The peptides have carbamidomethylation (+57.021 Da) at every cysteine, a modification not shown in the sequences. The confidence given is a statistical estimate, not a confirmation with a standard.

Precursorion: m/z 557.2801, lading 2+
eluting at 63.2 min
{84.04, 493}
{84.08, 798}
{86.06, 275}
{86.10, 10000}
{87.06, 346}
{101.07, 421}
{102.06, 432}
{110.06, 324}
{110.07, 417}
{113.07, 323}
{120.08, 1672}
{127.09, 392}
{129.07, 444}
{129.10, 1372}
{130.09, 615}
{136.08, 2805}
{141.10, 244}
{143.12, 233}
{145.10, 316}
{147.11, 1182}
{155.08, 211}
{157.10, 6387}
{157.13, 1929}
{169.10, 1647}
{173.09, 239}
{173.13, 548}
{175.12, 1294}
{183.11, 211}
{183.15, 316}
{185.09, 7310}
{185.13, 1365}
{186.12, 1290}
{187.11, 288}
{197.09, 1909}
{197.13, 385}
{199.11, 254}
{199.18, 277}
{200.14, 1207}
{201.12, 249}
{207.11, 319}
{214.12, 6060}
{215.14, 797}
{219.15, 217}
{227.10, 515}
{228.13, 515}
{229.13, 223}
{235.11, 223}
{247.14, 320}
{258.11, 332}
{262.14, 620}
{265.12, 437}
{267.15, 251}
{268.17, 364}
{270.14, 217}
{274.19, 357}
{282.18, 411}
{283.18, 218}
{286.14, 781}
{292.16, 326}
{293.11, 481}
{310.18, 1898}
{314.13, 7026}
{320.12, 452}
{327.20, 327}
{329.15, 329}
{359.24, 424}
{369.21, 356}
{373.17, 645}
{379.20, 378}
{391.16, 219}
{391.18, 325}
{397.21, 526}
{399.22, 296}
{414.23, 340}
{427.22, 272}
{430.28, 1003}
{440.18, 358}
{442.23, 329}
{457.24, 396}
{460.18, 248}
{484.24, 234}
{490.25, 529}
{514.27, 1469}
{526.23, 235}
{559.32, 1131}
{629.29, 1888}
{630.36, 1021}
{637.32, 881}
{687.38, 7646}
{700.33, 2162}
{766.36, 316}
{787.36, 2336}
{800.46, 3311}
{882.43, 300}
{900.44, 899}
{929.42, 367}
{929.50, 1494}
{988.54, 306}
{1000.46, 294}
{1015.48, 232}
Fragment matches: {"147.11": "y1", "262.14": "y2", "391.18": "y3", "490.25": "y4", "637.32": "y5", "766.36": "y6", "929.42": "y7", "1000.46": "y8", "185.13": "b2", "129.10": "y1-H2O", "130.09": "y1-NH3", "373.17": "y3-H2O", "157.13": "a2", "440.18": "int(YEF)", "84.04": "imm(E-H2O)", "84.08": "imm(K-NH3)", "86.10": "imm(L/I)", "102.06": "imm(E)", "120.08": "imm(F)", "136.08": "imm(Y)"}
Proposed sequence: IAYEFVEDK, 0.90
PTMs: none
Chemical formula: C52H76N10O17
Mass error: +6.0 ppm
Cleavages seen: 8 of 8
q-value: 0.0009
From protein: Adenosine deaminase (ada, A0A8C4EY27)
Position in protein: 133-141
Protein's organism: Dicentrarchus labrax

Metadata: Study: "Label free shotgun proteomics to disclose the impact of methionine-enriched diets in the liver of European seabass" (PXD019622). The sample was taken from Dicentrarchus labrax. The sample: material: liver; time: 85 days of feeding. Proteins were proteolysed with trypsin. MS/MS acquired on Q Exactive.